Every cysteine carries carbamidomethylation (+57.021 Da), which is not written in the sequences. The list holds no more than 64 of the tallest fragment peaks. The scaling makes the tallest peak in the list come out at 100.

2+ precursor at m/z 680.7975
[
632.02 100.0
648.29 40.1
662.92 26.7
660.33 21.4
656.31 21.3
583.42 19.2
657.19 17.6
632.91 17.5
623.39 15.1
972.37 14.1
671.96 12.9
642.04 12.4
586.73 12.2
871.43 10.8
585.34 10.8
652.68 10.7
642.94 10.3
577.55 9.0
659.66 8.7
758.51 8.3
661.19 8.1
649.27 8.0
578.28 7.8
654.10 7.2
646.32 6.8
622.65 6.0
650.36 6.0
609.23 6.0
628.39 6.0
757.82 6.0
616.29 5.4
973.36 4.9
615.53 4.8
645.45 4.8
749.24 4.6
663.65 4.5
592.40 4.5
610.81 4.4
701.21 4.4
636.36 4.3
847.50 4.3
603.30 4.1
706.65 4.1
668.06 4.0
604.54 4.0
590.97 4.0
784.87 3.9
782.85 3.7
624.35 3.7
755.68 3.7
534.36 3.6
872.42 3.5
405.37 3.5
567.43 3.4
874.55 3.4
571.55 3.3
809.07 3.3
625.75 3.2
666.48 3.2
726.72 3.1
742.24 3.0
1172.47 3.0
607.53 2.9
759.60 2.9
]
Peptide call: TSSLTLGS(+79.97)EEEK (prob. 99%)
Mods: phosphorylation on S8; Molecular formula: C52H90N13O27P; Bond coverage: 7 of 11; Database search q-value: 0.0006; Order not fixed by the main ion series: T1-S2, S3-L4, E10-K12
Fragment ions:
405.37: y3
534.36: y4
585.34: b6-H2O
586.73: y10²⁺
632.02: precursor-H3PO4²⁺
660.33: b7 or y6-H3PO4
671.96: precursor-H2O²⁺
701.21: y5
758.51: y6
759.60: y6 iso1
871.43: y7
872.42: y7 iso1
874.55: y8-H3PO4
972.37: y8
973.36: y8 iso1
1172.47: y10

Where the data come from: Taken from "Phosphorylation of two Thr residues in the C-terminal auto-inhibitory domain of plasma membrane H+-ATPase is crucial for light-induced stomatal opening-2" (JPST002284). Sample organism: Arabidopsis thaliana. Phosphoproteome analysis of Arabidopsis guard cell protoplasts from wild type and phot1-5 phot2-1 mutant, kept under red light with or without a blue light pulse. The aim is to find which H+-ATPase sites are phosphorylated in response to blue light in a phototropin-dependent way. Sample details: material: guard cell protoplasts; extract: phosphopeptide enrichment (HAMMOC titania). Proteins were cut into peptides with trypsin. MS/MS acquired on LTQ Orbitrap. Expect fragment mass errors of up to 0.5 m/z.